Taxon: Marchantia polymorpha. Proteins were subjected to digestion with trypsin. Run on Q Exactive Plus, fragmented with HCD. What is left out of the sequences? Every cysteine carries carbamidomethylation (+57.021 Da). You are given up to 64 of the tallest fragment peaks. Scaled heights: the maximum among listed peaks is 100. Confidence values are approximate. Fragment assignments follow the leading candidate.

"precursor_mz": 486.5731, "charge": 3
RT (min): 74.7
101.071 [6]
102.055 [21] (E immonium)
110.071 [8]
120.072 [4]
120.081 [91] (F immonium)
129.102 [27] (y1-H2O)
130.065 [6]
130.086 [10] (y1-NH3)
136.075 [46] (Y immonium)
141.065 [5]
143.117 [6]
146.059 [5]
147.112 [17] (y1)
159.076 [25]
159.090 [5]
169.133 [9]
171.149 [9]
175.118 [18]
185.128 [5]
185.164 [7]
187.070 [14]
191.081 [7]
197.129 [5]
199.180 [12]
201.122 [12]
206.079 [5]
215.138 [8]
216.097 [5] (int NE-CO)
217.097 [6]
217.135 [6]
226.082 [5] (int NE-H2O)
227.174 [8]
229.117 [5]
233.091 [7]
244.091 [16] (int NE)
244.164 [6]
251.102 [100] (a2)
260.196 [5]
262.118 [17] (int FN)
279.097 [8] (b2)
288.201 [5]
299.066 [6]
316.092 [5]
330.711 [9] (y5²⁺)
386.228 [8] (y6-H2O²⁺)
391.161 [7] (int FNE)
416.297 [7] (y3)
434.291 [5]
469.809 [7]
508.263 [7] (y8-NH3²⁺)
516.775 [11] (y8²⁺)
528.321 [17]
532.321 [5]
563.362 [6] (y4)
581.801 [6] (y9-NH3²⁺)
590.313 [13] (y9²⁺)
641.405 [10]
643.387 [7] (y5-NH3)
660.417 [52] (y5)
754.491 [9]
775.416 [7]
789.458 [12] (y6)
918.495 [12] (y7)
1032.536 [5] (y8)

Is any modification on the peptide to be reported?
Negative.

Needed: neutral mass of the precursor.
1456.697 Da = 3 × (m/z − 1.00728).

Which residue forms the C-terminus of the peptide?
K, that is, lysine.

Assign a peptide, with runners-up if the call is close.
DYFNEEPFLRK
Estimated probability: 99%
Could also be: -

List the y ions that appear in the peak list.
y1, y3, y4, y5, y6, y7, y8 and y9.

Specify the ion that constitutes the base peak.
Ion a2 is the peak at m/z 251.102: the first 2 residues (DY), charge 1+, minus CO.

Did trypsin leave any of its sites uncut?
1 missed: after R10.